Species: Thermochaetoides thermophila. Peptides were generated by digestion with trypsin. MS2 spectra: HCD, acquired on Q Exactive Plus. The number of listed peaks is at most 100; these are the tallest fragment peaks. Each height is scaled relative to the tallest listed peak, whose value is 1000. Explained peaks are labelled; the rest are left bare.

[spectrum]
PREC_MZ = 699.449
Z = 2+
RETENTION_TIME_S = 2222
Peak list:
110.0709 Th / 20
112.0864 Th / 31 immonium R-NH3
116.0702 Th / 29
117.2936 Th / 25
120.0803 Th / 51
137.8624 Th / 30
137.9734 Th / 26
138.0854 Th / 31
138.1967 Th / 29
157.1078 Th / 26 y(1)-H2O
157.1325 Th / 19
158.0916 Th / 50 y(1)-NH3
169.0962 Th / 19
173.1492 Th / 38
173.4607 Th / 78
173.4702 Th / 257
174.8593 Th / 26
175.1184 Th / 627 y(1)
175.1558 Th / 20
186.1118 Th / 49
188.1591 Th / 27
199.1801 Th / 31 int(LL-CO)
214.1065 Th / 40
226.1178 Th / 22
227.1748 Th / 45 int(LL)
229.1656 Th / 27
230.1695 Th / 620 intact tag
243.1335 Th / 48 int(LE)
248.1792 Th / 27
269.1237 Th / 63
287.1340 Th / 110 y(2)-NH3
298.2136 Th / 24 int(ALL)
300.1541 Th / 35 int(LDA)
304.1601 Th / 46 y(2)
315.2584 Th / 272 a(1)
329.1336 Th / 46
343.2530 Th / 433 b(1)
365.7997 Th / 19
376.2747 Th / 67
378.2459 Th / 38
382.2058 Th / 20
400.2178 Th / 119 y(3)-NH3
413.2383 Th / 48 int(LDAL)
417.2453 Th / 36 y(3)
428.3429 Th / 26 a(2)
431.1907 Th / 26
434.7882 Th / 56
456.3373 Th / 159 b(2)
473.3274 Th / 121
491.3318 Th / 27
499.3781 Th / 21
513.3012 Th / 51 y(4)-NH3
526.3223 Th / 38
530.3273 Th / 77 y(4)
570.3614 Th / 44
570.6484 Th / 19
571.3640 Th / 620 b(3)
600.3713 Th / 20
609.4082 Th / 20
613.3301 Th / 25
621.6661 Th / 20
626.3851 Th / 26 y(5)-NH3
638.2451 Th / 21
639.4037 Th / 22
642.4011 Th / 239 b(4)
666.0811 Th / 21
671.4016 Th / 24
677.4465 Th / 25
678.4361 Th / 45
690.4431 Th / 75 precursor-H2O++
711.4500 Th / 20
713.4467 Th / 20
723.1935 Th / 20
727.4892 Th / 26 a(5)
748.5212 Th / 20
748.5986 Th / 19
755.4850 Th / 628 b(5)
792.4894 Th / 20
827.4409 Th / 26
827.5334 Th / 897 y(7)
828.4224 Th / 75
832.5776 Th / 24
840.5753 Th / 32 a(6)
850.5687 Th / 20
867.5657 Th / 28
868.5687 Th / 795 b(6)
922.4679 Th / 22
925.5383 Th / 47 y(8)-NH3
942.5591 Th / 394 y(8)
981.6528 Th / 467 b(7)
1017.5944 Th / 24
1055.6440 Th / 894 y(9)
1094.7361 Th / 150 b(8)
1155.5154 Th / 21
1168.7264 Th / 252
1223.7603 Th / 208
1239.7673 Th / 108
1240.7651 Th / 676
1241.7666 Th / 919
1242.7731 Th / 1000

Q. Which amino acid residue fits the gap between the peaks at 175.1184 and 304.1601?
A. Spacing 129.0417 -> glutamate (E), residue mass 129.0426.

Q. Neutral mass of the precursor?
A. Evaluating 2 × (m/z − 1.00728) gives 1396.883 Da.

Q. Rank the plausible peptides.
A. [+229.1629]-ILDALLLLER
Conf.: 0.99
Other contenders: none found